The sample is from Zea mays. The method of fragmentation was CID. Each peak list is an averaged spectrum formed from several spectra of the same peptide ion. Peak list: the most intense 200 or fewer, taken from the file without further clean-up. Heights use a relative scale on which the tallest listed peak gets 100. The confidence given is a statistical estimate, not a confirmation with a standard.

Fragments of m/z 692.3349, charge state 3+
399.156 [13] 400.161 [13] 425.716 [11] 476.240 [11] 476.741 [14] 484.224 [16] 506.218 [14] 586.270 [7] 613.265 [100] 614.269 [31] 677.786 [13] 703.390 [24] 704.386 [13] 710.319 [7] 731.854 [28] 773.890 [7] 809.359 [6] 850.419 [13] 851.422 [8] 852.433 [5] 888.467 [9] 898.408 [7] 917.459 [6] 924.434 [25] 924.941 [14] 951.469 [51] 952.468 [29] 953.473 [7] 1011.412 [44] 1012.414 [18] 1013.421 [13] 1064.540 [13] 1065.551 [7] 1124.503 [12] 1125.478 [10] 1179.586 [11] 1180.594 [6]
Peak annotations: y7 703.390 | y8 850.419 | y8^2+ 425.716 | y9 951.469 | y9^2+ 476.240 | y10 1064.540 | y11 1179.586 | y13^2+ 731.854 | y16^2+ 898.408 | b5 484.224 | b6 613.265 | b7 710.319 | b9 1011.412 | b9^2+ 506.218 | b10 1124.503 | b12-H2O^2+ 677.786 | int. PWD 399.156 | b6 iso1 614.269 | y7 iso1 704.386 | y8 iso1 851.422 | y8 iso2 852.433 | y9 iso1 952.468 | y9 iso2 953.473 | b9 iso1 1012.414 | b9 iso2 1013.421 | y10 iso1 1065.551 | y11 iso1 1180.594
Putative peptide: HAAGFEPWDITM[Oxidation]SDLLAGK
Conf.: 99%
Runners-up: -
Elemental formula: C93H139N23O29S | Calculated mass: 2073.9830 Da | Matched intensity: 83% | Cleavages seen: 9 of 18